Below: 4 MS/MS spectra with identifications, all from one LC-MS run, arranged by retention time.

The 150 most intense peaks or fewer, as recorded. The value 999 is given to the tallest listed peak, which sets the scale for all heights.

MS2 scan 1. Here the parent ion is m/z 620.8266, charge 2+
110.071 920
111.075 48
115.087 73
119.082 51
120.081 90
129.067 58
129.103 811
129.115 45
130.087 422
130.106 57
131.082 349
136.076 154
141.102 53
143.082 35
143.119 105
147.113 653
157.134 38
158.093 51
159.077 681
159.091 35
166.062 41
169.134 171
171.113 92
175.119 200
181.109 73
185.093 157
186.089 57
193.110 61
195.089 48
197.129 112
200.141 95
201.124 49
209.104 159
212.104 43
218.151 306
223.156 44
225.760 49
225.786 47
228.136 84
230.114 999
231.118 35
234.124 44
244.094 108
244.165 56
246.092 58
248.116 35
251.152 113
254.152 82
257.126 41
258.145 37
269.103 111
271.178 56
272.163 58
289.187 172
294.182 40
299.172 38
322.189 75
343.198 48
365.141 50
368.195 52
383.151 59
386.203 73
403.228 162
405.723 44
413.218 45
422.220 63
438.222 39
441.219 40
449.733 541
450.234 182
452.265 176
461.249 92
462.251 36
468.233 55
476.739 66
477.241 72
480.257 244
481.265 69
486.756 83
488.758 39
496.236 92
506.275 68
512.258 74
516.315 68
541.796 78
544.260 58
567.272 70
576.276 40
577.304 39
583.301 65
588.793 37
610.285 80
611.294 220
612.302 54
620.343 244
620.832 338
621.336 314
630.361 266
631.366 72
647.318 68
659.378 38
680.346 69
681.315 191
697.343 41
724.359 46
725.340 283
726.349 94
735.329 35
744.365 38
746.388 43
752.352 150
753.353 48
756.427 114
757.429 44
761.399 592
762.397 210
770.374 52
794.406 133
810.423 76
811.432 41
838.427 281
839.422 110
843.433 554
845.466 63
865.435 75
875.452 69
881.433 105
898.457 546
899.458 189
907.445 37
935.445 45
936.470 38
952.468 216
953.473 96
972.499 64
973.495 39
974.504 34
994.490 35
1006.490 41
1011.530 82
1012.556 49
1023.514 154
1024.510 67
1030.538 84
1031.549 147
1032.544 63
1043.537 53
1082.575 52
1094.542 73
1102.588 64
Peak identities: 147.113 is y1, 218.151 is y2, 289.187 is y3, 403.228 is y4, 516.315 is y5, 630.361 is y6, 761.399 is y7, 898.457 is y8, 449.733 is y8^2, 506.275 is y9^2, 1082.575 is y10, 541.796 is y10^2, 159.077 is b2, 230.114 is b3, 343.198 is b4, 480.257 is b5, 611.294 is b6, 725.340 is b7, 838.427 is b8, 952.468 is b9, 476.739 is b9^2, 1023.514 is b10, 512.258 is b10^2, 1094.542 is b11, 129.103 is y1-18, 130.087 is y1-17, 200.141 is y2-18, 201.124 is y2-17, 271.178 is y3-18, 272.163 is y3-17, 386.203 is y4-17, 744.365 is y7-17, 881.433 is y8-17, 441.219 is y8-17^2, 212.104 is b3-18, 935.445 is b9-17, 131.082 is a2, 452.265 is a5, 583.301 is a6, 697.343 is a7, 620.832 is precursor^2, 115.087 is internal AA-28, 143.082 is internal AA, 158.093 is internal NA-28, 186.089 is internal NA, 223.156 is internal LH-28, 228.136 is internal NI, 246.092 is internal MN, 251.152 is internal LH, 257.126 is internal NAA, 299.172 is internal INA, 322.189 is internal ALH, 383.151 is internal HMN, 413.218 is internal NINA, 496.236 is internal LHMN, 110.071 is Imm-H, 111.075 is Imm-H iso1, 130.106 is y1-18 iso1, 231.118 is b3 iso1, 450.234 is y8^2 iso1, 477.241 is b9^2 iso1, 481.265 is b5 iso1, 612.302 is b6 iso1, 621.336 is precursor^2 iso1, 631.366 is y6 iso1, 726.349 is b7 iso1, 762.397 is y7 iso1, 899.458 is y8 iso1, 953.473 is b9 iso1, 1024.510 is b10 iso1
Top candidate: SAALHMNINAAK (near certain, 99%)

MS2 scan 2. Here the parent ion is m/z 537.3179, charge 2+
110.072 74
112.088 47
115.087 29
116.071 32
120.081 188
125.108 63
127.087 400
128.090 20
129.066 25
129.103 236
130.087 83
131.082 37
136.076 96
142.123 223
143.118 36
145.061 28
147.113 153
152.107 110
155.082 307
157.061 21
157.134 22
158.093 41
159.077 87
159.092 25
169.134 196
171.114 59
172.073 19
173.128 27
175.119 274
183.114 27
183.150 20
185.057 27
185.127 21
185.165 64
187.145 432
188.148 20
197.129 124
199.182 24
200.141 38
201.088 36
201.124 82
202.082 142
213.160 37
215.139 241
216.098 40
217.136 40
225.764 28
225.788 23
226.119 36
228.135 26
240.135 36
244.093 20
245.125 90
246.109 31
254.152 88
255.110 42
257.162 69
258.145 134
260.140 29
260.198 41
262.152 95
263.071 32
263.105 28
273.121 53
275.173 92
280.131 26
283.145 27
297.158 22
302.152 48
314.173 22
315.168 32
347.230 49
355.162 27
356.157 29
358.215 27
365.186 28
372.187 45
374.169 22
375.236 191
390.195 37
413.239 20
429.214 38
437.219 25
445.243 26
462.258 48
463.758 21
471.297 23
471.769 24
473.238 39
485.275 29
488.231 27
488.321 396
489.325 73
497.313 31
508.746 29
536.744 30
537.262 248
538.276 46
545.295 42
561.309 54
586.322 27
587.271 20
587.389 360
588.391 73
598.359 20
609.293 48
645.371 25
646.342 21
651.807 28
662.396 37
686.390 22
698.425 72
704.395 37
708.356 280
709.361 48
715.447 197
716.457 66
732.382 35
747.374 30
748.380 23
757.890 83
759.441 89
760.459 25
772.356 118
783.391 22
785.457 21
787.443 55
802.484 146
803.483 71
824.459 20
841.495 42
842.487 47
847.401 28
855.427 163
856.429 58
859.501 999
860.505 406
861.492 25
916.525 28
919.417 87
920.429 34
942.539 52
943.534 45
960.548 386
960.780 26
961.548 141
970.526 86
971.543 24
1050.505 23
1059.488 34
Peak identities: 175.119 is y1, 262.152 is y2, 375.236 is y3, 488.321 is y4, 587.389 is y5, 715.447 is y6, 802.484 is y7, 859.501 is y8, 960.548 is y9, 215.139 is b2, 586.322 is b6, 158.093 is y1-17, 245.125 is y2-17, 471.297 is y4-17, 698.425 is y6-17, 785.457 is y7-17, 841.495 is y8-18, 942.539 is y9-18, 471.769 is y9-18^2, 197.129 is b2-18, 254.152 is b3-18, 187.145 is a2, 131.082 is internal TG-28, 145.061 is internal GS, 159.077 is internal TG, 173.128 is internal LS-28, 183.114 is internal LS-18, 185.165 is internal VL-28, 200.141 is internal QV-28, 201.124 is internal LS, 213.160 is internal VL, 216.098 is internal SQ, 228.135 is internal QV, 246.109 is internal TGS, 255.110 is internal GSQ-18, 273.121 is internal GSQ, 297.158 is internal SQV-18, 315.168 is internal SQV, 372.187 is internal GSQV, 374.169 is internal TGSQ, 112.088 is Imm-R-17, 188.148 is a2 iso1, 489.325 is y4 iso1, 588.391 is y5 iso1, 803.483 is y7 iso1, 860.505 is y8 iso1, 943.534 is y9-18 iso1, 961.548 is y9 iso1
Top candidate: LTGSQVLLSR (near certain, 99%)
Likely also present: GPFYM[Oxidation]DSLK (2+, m/z 537.25): 147.113 is y1, 155.082 is b2, 260.198 is y2, 302.152 is b3, 347.230 is y3, 462.258 is y4, 609.293 is y5, 772.356 is y6

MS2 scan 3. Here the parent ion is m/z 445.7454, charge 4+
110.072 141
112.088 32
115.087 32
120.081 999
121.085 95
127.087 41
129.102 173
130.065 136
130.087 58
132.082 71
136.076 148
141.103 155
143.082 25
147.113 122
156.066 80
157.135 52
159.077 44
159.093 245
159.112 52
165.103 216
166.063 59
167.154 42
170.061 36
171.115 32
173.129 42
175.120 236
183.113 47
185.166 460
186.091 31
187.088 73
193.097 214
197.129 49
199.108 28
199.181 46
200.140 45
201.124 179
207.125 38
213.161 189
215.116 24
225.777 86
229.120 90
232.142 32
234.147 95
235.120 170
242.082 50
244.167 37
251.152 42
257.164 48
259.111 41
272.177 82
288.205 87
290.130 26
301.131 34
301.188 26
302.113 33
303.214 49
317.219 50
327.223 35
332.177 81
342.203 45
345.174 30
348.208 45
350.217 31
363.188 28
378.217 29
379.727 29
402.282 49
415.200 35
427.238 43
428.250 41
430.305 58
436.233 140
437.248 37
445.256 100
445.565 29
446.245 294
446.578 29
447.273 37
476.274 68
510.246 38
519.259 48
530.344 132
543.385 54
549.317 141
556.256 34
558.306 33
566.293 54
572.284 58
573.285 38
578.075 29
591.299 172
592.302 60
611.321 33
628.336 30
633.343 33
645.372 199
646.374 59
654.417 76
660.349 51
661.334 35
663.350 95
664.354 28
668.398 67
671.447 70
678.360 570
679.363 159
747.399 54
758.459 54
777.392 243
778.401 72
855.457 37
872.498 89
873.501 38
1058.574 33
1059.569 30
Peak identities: 175.120 is y1, 303.214 is y2, 402.282 is y3, 530.344 is y4, 645.372 is y5, 758.459 is y6, 379.727 is y6^2, 872.498 is y7, 1058.574 is y8, 510.246 is b4, 257.164 is y4-17^2, 628.336 is y5-17, 855.457 is y7-17, 259.111 is b2-17, 350.217 is internal HLV, 447.273 is internal PHLV, 747.399 is internal PHLVWN, 110.072 is Imm-H, 112.088 is Imm-R-17, 120.081 is Imm-F, 159.093 is Imm-W, 121.085 is Imm-F iso1, 646.374 is y5 iso1, 873.501 is y7 iso1, 1059.569 is y8 iso1
Top candidate: FQPHLVWNLDQVKR (near certain, 99%)

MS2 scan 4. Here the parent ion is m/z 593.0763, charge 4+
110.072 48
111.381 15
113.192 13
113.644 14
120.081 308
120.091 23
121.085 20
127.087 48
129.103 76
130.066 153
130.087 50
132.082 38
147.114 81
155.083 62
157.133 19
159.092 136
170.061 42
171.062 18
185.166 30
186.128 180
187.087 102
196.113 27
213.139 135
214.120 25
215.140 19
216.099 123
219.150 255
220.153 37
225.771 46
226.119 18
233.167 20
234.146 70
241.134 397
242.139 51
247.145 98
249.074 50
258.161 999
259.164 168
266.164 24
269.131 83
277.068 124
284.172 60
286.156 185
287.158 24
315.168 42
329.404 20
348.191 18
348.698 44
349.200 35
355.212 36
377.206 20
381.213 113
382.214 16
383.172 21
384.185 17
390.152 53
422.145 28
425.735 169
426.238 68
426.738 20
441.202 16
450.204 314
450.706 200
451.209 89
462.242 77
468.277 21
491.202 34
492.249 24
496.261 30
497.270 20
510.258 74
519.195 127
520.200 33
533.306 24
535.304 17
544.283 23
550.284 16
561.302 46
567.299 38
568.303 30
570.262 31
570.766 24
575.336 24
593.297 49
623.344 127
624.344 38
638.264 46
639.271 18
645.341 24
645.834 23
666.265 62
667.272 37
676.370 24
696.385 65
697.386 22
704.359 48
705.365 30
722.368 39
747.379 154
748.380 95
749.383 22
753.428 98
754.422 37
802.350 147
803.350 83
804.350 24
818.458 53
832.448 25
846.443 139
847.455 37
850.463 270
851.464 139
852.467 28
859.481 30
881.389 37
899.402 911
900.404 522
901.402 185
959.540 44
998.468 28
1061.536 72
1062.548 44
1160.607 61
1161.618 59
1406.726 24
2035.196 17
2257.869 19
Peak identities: 147.114 is y1, 284.172 is y2, 355.212 is y3, 696.385 is y6, 348.698 is y6^2, 377.206 is y7^2, 850.463 is y8, 425.735 is y8^2, 247.145 is b2, 348.191 is b3, 462.242 is b4, 561.302 is b5, 1406.726 is b14, 129.103 is y1-18, 130.087 is y1-17, 266.164 is y2-18, 1160.607 is y11-17, 544.283 is b5-17, 645.341 is b13-18^2, 645.834 is b13-17^2, 219.150 is a2, 533.306 is a5, 315.168 is internal VTN, 496.261 is internal PGPML, 550.284 is internal PMLAH, 567.299 is internal PGPMLA, 575.336 is internal PGVHAI, 110.072 is Imm-H, 120.081 is Imm-F, 121.085 is Imm-F iso1, 220.153 is a2 iso1, 349.200 is y6^2 iso1, 426.238 is y8^2 iso1, 426.738 is y8^2 iso2, 697.386 is y6 iso1, 851.464 is y8 iso1, 852.467 is y8 iso2, 1161.618 is y11-17 iso1
Top candidate: FVTNVPGVHAIGDVIPGPMLAHK (near certain, 99%)

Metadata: The peptides come from proteins digested with trypsin. Ion dissociation was performed by HCD.